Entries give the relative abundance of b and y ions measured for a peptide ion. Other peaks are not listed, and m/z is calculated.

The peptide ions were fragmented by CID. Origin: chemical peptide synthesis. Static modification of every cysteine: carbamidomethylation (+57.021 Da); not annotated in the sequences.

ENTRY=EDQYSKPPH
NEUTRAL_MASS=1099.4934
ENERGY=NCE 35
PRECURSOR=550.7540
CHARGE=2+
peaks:
945.431(75) <b8>
856.431(25) <y7>
751.326(75) <b6>
728.373(525) <y6>
623.231(225) <b5>
565.309(500) <y5>
536.199(425) <b4>
486.233(200) <y8^2>
478.277(250) <y4>
473.219(425) <b8^2>
428.719(450) <y7^2>
424.693(75) <b7^2>
373.135(200) <b3>
350.182(1000) <y3>
253.130(850) <y2>
245.077(200) <b2>
156.077(150) <y1>

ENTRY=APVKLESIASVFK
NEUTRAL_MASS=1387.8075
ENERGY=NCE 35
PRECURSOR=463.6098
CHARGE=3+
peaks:
993.562(21) <y9>
838.503(62) <b8>
751.435(62) <y7>
725.419(188) <b7>
664.403(62) <y6>
659.392(563) <y12^2>
638.387(83) <b6>
610.866(1000) <y11^2>
561.332(125) <y10^2>
551.319(750) <y5>
480.282(313) <y4>
455.274(83) <b9^2>
440.742(104) <y8^2>
419.755(125) <b8^2>
396.261(104) <b4>
393.250(62) <y3>
376.221(42) <y7^2>
363.213(42) <b7^2>
332.705(42) <y6^2>
319.697(42) <b6^2>
294.181(42) <y2>
276.163(62) <y5^2>
268.166(21) <b3>
169.097(62) <b2>

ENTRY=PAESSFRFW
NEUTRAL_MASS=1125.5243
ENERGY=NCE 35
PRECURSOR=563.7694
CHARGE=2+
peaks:
1029.479(290) <y8>
958.442(1000) <y7>
922.442(250) <b8>
829.399(780) <y6>
775.373(210) <b7>
742.367(430) <y5>
655.335(340) <y4>
619.272(30) <b6>
515.243(30) <y8^2>
508.267(190) <y3>
479.725(20) <y7^2>
472.204(60) <b5>
461.725(330) <b8^2>
388.190(100) <b7^2>
385.172(130) <b4>
371.687(10) <y5^2>
352.166(150) <y2>
328.171(10) <y4^2>
298.140(290) <b3>
205.097(150) <y1>
169.097(170) <b2>

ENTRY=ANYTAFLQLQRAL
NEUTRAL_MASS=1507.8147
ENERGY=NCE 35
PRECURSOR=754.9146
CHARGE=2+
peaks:
1306.690(20) <b11>
1160.679(30) <y10>
1150.589(90) <b10>
1059.631(50) <y9>
1022.531(90) <b9>
988.594(120) <y8>
909.446(60) <b8>
841.525(100) <y7>
781.388(40) <b7>
728.441(130) <y6>
719.396(10) <y12^2>
689.367(590) <b12^2>
668.304(50) <b6>
662.375(40) <y11^2>
653.849(1000) <b11^2>
600.383(120) <y5>
580.843(30) <y10^2>
521.235(30) <b5>
487.299(140) <y4>
450.198(20) <b4>
359.240(120) <y3>
349.151(10) <b3>

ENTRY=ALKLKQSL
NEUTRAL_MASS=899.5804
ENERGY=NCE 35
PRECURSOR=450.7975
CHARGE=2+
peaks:
769.493(40) <b7>
716.466(500) <y6>
682.461(130) <b6>
588.372(650) <y5>
554.402(130) <b5>
475.287(230) <y4>
426.307(240) <b4>
415.279(210) <y7^2>
385.250(150) <b7^2>
358.737(1000) <y6^2>
347.193(100) <y3>
341.734(50) <b6^2>
313.223(70) <b3>
219.134(130) <y2>
185.128(120) <b2>
132.102(20) <y1>

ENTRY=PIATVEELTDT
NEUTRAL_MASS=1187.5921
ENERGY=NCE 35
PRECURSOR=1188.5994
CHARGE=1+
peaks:
1069.541(1000) <b10>
978.463(20) <y9>
954.514(300) <b9>
907.425(10) <y8>
853.467(550) <b8>
806.378(10) <y7>
740.383(320) <b7>
707.309(30) <y6>
611.340(150) <b6>
482.297(70) <b5>
383.229(30) <b4>

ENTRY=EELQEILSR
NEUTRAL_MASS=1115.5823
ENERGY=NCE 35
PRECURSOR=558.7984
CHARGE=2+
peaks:
987.547(30) <y8>
942.478(60) <b8>
858.504(160) <y7>
855.446(110) <b7>
745.420(260) <y6>
742.362(120) <b6>
629.278(130) <b5>
617.362(600) <y5>
500.235(150) <b4>
494.277(170) <y8^2>
488.319(370) <y4>
429.756(300) <y7^2>
375.235(1000) <y3>
373.214(90) <y6^2>
372.177(40) <b3>
262.151(550) <y2>
259.092(100) <b2>
244.663(30) <y4^2>
175.119(110) <y1>

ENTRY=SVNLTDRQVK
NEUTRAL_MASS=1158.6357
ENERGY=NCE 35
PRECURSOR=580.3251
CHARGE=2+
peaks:
1013.537(660) <b9>
973.543(320) <y8>
914.469(240) <b8>
859.500(200) <y7>
786.410(50) <b7>
746.416(590) <y6>
645.368(140) <y5>
630.309(180) <b6>
536.809(40) <y9^2>
530.341(980) <y4>
515.282(30) <b5>
507.272(50) <b9^2>
487.275(1000) <y8^2>
457.738(60) <b8^2>
430.253(80) <y7^2>
414.235(160) <b4>
374.240(30) <y3>
301.151(230) <b3>
246.181(30) <y2>
187.108(90) <b2>

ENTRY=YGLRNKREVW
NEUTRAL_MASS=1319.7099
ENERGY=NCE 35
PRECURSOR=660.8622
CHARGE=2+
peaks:
1100.632(105) <y8>
831.447(737) <y6>
732.415(421) <b6>
717.404(421) <y5>
604.320(316) <b5>
589.309(316) <y4>
579.331(158) <y9^2>
558.817(842) <b9^2>
550.820(842) <y8^2>
509.283(1000) <b8^2>
494.278(105) <y7^2>
490.277(368) <b4>
444.762(631) <b7^2>
416.227(53) <y6^2>
334.176(53) <b3>
304.166(53) <y2>
221.092(105) <b2>
205.097(105) <y1>